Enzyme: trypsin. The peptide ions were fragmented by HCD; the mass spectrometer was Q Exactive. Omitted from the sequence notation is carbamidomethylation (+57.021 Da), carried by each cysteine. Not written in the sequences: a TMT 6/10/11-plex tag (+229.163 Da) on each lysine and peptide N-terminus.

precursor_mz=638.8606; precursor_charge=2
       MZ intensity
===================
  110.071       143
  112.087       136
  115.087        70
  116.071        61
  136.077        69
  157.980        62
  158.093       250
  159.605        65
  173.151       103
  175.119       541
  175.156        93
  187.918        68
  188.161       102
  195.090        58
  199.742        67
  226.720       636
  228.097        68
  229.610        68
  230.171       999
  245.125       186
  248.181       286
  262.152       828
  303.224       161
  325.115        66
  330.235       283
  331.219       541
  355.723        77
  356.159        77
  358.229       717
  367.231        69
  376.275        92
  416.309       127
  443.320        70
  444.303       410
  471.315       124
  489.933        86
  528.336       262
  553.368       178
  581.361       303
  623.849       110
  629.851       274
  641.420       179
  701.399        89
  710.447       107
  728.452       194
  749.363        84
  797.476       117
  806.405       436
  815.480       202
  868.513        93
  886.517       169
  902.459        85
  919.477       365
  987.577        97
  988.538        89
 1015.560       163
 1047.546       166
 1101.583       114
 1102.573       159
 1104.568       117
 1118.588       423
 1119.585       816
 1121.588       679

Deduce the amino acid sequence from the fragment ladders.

The precursor ion at m/z 638.8606 carries charge 2+, so its neutral mass is 1275.707 Da.

y series read C-terminus first; origin at water plus a proton (19.018):
y1 175.119: +156.101 = R
y2 262.152: +87.033 = S
y 806.405: +544.253 = a stretch that the mass alone does not identify
y 919.477: +113.072 = L/I
How far from the last y ion to MH+? 357.24 = Q with the terminal +229.16

The b series goes from the N-terminus, and its starting value is a proton (1.007):
b1 358.229: +357.222 = Q with the terminal +229.16
b2 471.315: +113.086 = L/I
b3 528.336: +57.021 = G
b4 641.420: +113.084 = L/I
b5 728.452: +87.032 = S
b6 815.480: +87.028 = S
b7 886.517: +71.037 = A
b8 1015.560: +129.043 = E
b9 1102.573: +87.013 = S
Last b -> MH+ - H2O (whole peptide): 156.13 = R

With a calculated mass of 1275.699 Da, QLGLSSAESR is the matched peptide. Caveat: nothing in these steps tells L from I.

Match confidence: very strong
Marked peaks:
175.12 → y1
262.15 → y2
806.41 → y8
919.48 → y9
358.23 → b1
471.32 → b2
528.34 → b3
641.42 → b4
728.45 → b5
815.48 → b6
886.52 → b7
1015.56 → b8
1102.57 → b9
158.09 → y1-NH3
245.13 → y2-NH3
902.46 → y9-NH3
710.45 → b5-H2O
797.48 → b6-H2O
868.51 → b7-H2O
330.24 → a1
443.32 → a2
987.58 → a8
629.85 → p-H2O++
112.09 → Imm-R-NH3
230.17 → tag ion